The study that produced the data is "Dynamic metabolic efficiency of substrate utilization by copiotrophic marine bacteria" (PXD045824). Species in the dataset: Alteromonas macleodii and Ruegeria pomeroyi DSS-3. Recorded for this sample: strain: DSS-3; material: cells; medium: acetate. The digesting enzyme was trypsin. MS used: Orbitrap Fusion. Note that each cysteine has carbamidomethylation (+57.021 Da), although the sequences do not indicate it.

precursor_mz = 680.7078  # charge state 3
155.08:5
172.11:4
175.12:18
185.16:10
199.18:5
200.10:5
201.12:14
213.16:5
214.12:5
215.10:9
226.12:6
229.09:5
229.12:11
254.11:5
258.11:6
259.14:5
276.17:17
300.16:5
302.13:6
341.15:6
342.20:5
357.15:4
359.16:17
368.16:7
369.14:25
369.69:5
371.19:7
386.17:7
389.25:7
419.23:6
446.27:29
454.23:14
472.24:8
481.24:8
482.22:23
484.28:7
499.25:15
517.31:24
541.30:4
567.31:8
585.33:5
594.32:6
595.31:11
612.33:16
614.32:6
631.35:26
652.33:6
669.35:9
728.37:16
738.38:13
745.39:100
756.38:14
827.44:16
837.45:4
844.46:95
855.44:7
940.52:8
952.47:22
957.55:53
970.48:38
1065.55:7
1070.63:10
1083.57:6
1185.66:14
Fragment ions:
a2 172.11
y1 175.12
int(LV-CO) 185.16
b2 200.10
int(DL-CO) 201.12
int(LV) 213.16
int(VN) 214.12
int(VD) 215.10
int(NN) 229.09
int(DL) 229.12
b3-NH3 254.11
int(AAD) 258.11
y2-NH3 259.14
y2 276.17
int(ADL) 300.16
int(SVD) 302.13
int(DLL) 342.20
int(NNAG) 357.15
int(GSVD) 359.16
b4-H2O 368.16
b4-NH3 369.14
int(AADL) 371.19
b4 386.17
y3 389.25
y4 446.27
b5-H2O 481.24
b5-NH3 482.22
b5 499.25
y5 517.31
b6-H2O 594.32
b6-NH3 595.31
b6 612.33
y6-NH3 614.32
y6 631.35
b7-NH3 652.33
b7 669.35
y7-NH3 728.37
b8-H2O 738.38
y7 745.39
b8 756.38
y8-NH3 827.44
b9-H2O 837.45
y8 844.46
y9-NH3 940.52
b10-H2O 952.47
y9 957.55
b10 970.48
b11-H2O 1065.55
y10 1070.63
b11 1083.57
y11 1185.66
Best candidate: QAADLLGSVDILVNNAGITR
Match confidence: very strong, 99%
Molecular formula: C87H150N26O30
Precursor mass error: +0.2 ppm
Explained intensity: 90%
Backbone bonds with an ion: 17 of 19
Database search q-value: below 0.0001
Taxon: Ruegeria pomeroyi